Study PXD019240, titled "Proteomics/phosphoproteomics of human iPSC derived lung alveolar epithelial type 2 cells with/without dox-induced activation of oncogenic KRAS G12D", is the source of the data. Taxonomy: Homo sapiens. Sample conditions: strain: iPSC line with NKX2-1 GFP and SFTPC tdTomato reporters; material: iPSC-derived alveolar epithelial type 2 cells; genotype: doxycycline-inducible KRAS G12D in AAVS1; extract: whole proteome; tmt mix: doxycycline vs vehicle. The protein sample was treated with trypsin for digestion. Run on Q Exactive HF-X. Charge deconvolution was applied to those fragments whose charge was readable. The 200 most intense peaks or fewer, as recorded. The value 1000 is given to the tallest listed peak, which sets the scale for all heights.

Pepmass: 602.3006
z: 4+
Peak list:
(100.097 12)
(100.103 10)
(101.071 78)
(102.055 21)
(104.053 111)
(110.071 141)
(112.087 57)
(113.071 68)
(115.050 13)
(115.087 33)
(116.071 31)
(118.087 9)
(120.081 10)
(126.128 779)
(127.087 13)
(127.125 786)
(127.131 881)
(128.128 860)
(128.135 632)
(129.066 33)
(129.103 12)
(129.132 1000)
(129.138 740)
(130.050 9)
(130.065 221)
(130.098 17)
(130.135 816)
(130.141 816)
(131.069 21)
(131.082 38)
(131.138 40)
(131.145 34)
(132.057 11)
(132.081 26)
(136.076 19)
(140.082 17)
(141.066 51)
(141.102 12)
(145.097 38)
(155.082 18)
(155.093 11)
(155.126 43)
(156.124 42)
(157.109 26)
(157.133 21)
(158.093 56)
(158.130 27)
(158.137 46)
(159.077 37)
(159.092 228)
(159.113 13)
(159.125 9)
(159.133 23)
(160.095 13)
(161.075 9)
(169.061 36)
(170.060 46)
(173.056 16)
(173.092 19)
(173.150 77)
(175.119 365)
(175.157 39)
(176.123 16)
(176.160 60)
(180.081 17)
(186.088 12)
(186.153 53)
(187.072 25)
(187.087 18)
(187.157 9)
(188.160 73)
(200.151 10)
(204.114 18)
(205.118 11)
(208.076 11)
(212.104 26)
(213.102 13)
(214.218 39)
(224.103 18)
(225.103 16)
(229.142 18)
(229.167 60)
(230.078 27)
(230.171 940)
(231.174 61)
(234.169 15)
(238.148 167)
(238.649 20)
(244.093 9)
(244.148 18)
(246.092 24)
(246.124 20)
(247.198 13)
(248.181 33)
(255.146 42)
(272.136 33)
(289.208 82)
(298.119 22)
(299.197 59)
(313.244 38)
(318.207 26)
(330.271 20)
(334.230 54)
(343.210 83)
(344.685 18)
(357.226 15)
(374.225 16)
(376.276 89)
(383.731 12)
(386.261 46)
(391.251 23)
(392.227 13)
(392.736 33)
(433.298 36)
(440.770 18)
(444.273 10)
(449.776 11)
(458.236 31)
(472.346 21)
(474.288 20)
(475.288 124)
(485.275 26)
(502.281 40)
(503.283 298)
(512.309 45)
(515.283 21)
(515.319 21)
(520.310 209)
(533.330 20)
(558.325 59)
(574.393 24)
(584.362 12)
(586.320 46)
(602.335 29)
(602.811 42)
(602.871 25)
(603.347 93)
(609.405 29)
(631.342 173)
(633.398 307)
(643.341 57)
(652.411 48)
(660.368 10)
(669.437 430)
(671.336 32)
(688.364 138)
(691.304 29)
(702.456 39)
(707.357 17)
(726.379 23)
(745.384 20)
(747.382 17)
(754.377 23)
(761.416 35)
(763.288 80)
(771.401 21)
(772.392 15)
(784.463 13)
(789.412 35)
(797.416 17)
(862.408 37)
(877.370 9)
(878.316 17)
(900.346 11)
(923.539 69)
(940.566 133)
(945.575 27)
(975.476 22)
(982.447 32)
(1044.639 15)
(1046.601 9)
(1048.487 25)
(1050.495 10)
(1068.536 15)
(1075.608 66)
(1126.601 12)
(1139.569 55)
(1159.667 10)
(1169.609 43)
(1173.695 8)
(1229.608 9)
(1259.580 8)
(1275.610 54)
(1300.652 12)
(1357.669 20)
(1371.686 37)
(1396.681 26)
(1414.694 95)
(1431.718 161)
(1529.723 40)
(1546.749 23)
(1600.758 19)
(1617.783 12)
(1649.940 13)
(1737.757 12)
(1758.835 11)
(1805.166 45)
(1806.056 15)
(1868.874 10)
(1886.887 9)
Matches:
1) (tmt)-SWQGTADGGMMDRDHK(tmt)R, probability 0.99
Intensity explained: 71%
Bonds covered: 10 of 16
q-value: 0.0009
Protein match: Scaffold attachment factor B1 (SAFB, Q15424)
Measured neutral mass: 2405.173 Da
Stretches of unproven order: S1-W2, G8-D12, H15-K16
Ions assigned: {"101.071": "imm(Q)", "104.053": "imm(M)", "110.071": "imm(H)", "112.087": "imm(R-NH3)", "126.128": "tag reporter", "127.125": "tag reporter", "127.131": "tag reporter", "128.128": "tag reporter", "128.135": "tag reporter", "129.132": "tag reporter", "129.138": "tag reporter", "130.135": "tag reporter", "130.141": "tag reporter", "131.138": "tag reporter", "131.145": "tag reporter", "157.109": "y1-H2O", "158.093": "y1-NH3", "159.092": "imm(W)", "175.119": "y1", "176.123": "y1 M+1", "230.078": "internal DGG", "230.171": "cleaved tag", "231.174": "cleaved tag M+1", "244.093": "internal ADG", "246.092": "internal GGM", "289.208": "a1", "383.731": "y4-H2O^2", "392.736": "y4^2", "475.288": "a2", "485.275": "b2-H2O", "503.283": "b2", "631.342": "b3", "652.411": "y3-NH3", "660.368": "a4", "669.437": "y3", "671.336": "b4-NH3", "688.364": "b4", "707.357": "y10-H2O^2", "761.416": "a5", "771.401": "b5-H2O", "772.392": "b5-NH3", "784.463": "y4", "789.412": "b5", "923.539": "y5-NH3", "940.566": "y5", "975.476": "b7", "1169.609": "y7-NH3", "1300.652": "y8-NH3", "1357.669": "y9-NH3", "1414.694": "y10-NH3", "1431.718": "y10", "1529.723": "y11-NH3", "1546.749": "y11", "1600.758": "y12-NH3", "1617.783": "y12", "1737.757": "b14", "1758.835": "y14-NH3", "1886.887": "y15-NH3"}